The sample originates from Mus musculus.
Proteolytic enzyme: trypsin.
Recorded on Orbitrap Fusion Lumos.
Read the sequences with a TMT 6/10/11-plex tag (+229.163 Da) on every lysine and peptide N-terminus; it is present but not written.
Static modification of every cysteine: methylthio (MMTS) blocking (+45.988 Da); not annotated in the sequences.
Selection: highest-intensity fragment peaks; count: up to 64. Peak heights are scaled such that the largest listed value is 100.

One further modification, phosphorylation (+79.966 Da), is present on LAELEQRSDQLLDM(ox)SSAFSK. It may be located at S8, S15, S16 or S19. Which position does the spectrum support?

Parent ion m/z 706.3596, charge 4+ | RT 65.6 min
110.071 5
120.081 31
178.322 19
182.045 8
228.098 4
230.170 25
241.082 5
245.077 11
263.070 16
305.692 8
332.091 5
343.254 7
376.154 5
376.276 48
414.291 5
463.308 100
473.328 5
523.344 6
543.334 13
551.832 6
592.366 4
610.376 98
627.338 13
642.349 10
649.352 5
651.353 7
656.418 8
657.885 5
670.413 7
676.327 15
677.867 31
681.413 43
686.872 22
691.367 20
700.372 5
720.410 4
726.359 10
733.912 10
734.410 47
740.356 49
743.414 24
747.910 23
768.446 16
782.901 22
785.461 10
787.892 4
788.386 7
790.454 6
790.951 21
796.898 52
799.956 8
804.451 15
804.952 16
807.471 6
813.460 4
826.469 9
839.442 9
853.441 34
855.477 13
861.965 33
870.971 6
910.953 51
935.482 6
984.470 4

Answer: S8 (LAELEQRS(ph)DQLLDM(ox)SSAFSK). b10++ at 740.356, b11++ at 796.898 and b13++ at 910.953 will fit S8 but will not fit S15. Ion evidence (b10++ at 740.356, b11++ at 796.898 and b13++ at 910.953) fits S8, not S16. The signal assigned to y2 at 463.308, y3 at 610.376 and b11++ at 796.898 is compatible with S8 and not with S19.

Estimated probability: 0.99
Ions assigned: [(120.081, "imm(F)"), (230.170, "cleaved tag"), (263.070, "int DM(ox)"), (305.692, "y3++"), (343.254, "b1"), (376.154, "int LDM(ox)"), (376.276, "y1"), (414.291, "b2"), (463.308, "y2"), (543.334, "b3"), (592.366, "y3-H2O"), (610.376, "y3"), (627.338, "b9-H3PO4++"), (656.418, "b4"), (676.327, "b9++"), (681.413, "y4"), (691.367, "b10-H3PO4++"), (740.356, "b10++"), (747.910, "b11-H3PO4++"), (768.446, "y5"), (785.461, "b5"), (787.892, "b11-H2O++"), (788.386, "b11-NH3++"), (796.898, "b11++"), (804.451, "b12-H3PO4++"), (804.952, "b12-H3PO4++ M+1"), (853.441, "b12++"), (855.477, "y6"), (861.965, "b13-H3PO4++"), (910.953, "b13++"), (935.482, "b14-H3PO4++"), (984.470, "b14++")]